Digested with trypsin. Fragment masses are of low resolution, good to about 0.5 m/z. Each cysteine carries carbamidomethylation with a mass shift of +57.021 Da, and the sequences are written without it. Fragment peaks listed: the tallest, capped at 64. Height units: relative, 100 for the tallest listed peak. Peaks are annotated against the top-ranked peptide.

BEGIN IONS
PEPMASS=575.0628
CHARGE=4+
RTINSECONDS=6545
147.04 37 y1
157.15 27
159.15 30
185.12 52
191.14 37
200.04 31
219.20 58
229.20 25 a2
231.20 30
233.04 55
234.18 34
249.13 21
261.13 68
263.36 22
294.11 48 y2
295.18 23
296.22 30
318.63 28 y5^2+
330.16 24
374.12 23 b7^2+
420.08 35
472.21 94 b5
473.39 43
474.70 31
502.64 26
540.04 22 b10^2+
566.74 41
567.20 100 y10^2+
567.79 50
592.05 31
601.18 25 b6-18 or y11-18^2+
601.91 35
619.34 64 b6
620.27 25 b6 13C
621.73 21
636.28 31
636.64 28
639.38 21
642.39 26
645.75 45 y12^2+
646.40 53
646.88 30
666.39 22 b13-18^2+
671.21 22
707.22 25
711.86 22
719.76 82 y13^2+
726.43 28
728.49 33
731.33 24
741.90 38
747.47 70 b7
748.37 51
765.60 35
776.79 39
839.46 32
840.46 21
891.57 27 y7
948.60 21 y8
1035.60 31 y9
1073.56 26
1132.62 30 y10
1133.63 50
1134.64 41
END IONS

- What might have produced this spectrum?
  KQASGFQLFASPSGQKDLLFK
Probability: 0.99